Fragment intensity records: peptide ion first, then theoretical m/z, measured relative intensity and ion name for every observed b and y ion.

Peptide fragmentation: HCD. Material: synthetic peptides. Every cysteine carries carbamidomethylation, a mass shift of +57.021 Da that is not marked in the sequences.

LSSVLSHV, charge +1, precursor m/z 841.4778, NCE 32
201.123;6% b2+, 255.145;100% y2+, 288.155;8% b3+, 342.177;74% y3+,
387.224;19% b4+, 455.261;30% y4+, 500.308;5% b5+, 554.330;7% y5+,
587.340;4% b6+, 641.362;10% y6+, 724.399;22% b7+, 728.394;5% y7+

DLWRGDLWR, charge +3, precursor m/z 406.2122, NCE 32
175.119;19% y1+, 361.198;10% y2+, 401.720;12% y6++, 474.282;17% y3+,
494.759;100% y7++, 551.301;4% y8++, 589.309;2% y4+, 628.320;9% b5+,
646.331;12% y5+

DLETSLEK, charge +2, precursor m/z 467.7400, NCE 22
147.113;5% y1+, 229.118;64% b2+, 276.155;5% y2+, 353.685;2% y6++,
358.161;10% b3+, 389.239;2% y3+, 410.227;6% y7++, 476.271;9% y4+,
577.319;41% y5+, 706.362;100% y6+

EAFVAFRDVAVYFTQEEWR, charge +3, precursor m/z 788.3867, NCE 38
175.119;43% y1+, 201.087;44% b2+, 348.155;20% b3+, 361.198;83% y2+,
374.175;2% y5++, 447.224;2% b4+, 490.241;42% y3+, 518.261;10% b5+,
619.283;43% y4+, 747.342;46% y5+, 821.430;4% b7+, 848.390;100% y6+,
923.450;8% y14++, 936.457;23% b8+, 937.460;13% b16++, 958.968;28% y15++,
995.458;84% y7+, 1008.502;20% y16++, 1035.526;15% b9+, 1082.036;14% y17++,
1106.563;69% b10+, 1117.555;2% y18++, 1158.521;60% y8+, 1205.631;45% b11+,
1257.590;14% y9+, 1328.627;7% y10+, 1368.695;12% b12+, 1427.695;2% y11+

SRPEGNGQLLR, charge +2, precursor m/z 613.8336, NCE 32
175.119;34% y1+, 244.140;37% b2+, 288.203;2% y2+, 349.664;1% b7++,
401.287;2% y3+, 413.694;6% b8++, 470.236;22% b4+, 492.267;53% y9++,
526.778;2% b10++, 527.257;1% b5+, 529.346;1% y4+, 570.318;4% y10++,
586.367;4% y5+, 641.300;3% b6+, 698.322;2% b7+, 700.410;2% y6+,
757.432;25% y7+, 826.380;17% b8+, 886.474;6% y8+, 939.464;17% b9+,
983.527;100% y9+, 1052.548;22% b10+

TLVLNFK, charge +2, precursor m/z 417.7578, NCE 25
147.113;1% y1+, 215.139;33% b2+, 294.181;5% y2+, 310.692;2% y5++,
314.207;3% b3+, 367.234;2% y6++, 408.224;9% y3+, 521.308;25% y4+,
620.377;100% y5+, 733.461;7% y6+

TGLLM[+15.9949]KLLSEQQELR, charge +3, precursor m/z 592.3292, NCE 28
159.076;32% b2+, 175.119;20% y1+, 272.160;60% b3+, 273.156;10% y4++,
288.203;28% y2+, 330.691;1% b6++, 337.185;9% y5++, 385.245;11% b4+,
387.233;14% b7++, 401.706;3% y6++, 417.246;29% y3+, 443.775;6% b8++,
445.222;11% y7++, 487.291;6% b9++, 501.764;6% y8++, 532.280;11% b5+,
545.304;68% y4+, 551.812;5% b10++, 615.842;6% b11++, 622.354;27% y10++,
660.375;13% b6+, 673.363;59% y5+, 679.871;3% b12++, 695.872;70% y11++,
744.392;15% b13++, 752.414;100% y12++, 773.459;40% b7+, 800.934;4% b14++,
802.405;33% y6+, 808.956;25% y13++, 837.466;24% y14++, 886.543;20% b8+,
889.437;96% y7+, 973.575;8% b9+, 1002.521;27% y8+, 1102.618;4% b10+,
1115.605;11% y9+, 1230.676;2% b11+, 1243.700;4% y10+

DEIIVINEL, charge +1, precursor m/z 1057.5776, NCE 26
245.077;9% b2+, 261.145;2% y2+, 358.161;51% b3+, 375.187;7% y3+,
471.245;89% b4+, 488.271;7% y4+, 570.313;100% b5+, 587.340;9% y5+,
683.397;22% b6+, 700.424;3% y6+, 797.440;4% b7+, 926.483;23% b8+